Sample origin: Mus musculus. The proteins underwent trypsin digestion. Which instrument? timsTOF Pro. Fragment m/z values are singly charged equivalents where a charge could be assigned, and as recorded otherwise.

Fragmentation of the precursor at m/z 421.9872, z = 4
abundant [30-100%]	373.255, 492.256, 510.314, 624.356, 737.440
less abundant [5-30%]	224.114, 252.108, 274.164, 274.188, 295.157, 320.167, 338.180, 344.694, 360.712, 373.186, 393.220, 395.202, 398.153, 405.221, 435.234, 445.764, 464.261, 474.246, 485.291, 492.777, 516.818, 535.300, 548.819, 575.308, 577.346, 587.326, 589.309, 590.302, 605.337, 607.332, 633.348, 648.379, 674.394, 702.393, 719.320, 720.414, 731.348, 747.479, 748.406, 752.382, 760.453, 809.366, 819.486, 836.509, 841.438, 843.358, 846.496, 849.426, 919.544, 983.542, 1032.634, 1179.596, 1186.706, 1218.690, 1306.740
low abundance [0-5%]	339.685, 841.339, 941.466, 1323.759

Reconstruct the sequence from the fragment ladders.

The precursor sits at m/z 421.9872 with charge 4+, so the neutral mass is 1683.920 Da.

From the C-terminus, the y series, with water plus one proton (19.018) as its origin:
y2 274.188: +255.170 = possibly R + V
y3 373.255: +99.067 = V
y4 510.314: +137.059 = H
y5 624.356: +114.042 = N
y6 737.440: +113.084 = L/I
y7 836.509: +99.069 = V
y8 983.542: +147.033 = M(+15.99)
Mass difference, last y ion to MH+: 701.38 = residues left unassigned

b fragments, read from the N-terminus, starting with one proton (1.007):
b 435.234: +434.227 = residues left unassigned
b 492.256: +57.022 = G
b 589.309: +97.053 = P
b 702.393: +113.084 = L/I
b 849.426: +147.033 = M(+15.99)

Reading, N- to C-terminus: [434.227 Da]GPLM(ox)VLNHV[255.170 Da] (unresolved stretches are given as masses). Read L as L or I.

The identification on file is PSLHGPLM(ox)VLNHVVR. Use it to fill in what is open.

The gap of 434.227 is PSLH, calculated 434.228.
The gap of 255.170 is VR, calculated 255.170.
Peptide mass: 1683.924 Da (calculated).

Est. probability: 0.99
Peak labels: 224.114: internal NH-CO, 252.108: internal NH, 274.188: y2, 295.157: b6++, 338.180: internal SLH, 360.712: y6-NH3++, 373.255: y3, 395.202: internal SLHG, 405.221: internal LHGP, 435.234: b4, 464.261: a5, 474.246: b5-H2O, 492.256: b5, 510.314: y4, 516.818: y9-CH4SO++, 548.819: y9++, 589.309: b6, 607.332: y5-NH3, 624.356: y5, 674.394: a7, 702.393: b7, 720.414: y6-NH3, 737.440: y6, 819.486: y7-NH3, 836.509: y7, 849.426: b8, 919.544: y8-CH4SO, 983.542: y8, 1032.634: y9-CH4SO, 1186.706: y11-CH4SO, 1323.759: y12-CH4SO